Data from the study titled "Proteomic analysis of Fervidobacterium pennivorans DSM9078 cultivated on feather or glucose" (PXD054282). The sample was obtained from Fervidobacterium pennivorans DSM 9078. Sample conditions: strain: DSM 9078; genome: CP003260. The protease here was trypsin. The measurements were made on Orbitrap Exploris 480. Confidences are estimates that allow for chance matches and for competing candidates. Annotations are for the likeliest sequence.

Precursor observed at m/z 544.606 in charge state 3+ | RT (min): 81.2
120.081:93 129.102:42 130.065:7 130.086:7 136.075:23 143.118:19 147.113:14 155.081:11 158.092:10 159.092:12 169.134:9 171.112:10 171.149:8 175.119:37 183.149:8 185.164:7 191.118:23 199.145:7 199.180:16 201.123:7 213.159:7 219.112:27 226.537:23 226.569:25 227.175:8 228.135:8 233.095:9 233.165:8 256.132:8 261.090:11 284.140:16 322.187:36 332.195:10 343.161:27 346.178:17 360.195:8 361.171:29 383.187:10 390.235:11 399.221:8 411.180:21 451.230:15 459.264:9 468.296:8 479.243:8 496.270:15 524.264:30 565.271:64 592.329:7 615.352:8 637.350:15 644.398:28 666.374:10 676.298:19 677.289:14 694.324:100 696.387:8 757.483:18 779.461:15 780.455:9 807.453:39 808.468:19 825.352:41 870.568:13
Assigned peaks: 120.08 F immonium; 565.27 y4; 825.35 y6; 807.45 b8; 175.12 y1; 322.19 y2; 524.26 b5; 411.18 b4; 676.30 y5-H2O; 143.12 internal-LG-CO; 199.18 internal-LL-CO; 496.27 a5; 779.46 a8; 451.23 y3; 637.35 b6; 677.29 y5-NH3; 261.09 internal-ME; 383.19 a4; 171.11 internal-LG; 158.09 y1-NH3; 233.10 internal-ME-CO; 227.18 internal-LL
Peptide: AAMHLLGLMENEFR
Certainty: near certain, 99%
Modifications: none
Calculated monoisotopic mass: 1630.7960 Da
Bond coverage: 8 of 13
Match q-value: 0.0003
Organism: Fervidobacterium pennivorans
Residues whose order the peaks leave open: A1-H4, G7-L8, M9-E10
Apparently also in the isolation window: FALIVVEAVK (2+), giving 147.11 y1; 219.11 b2; 332.20 b3; 644.40 y6; 757.48 y7; 870.57 y8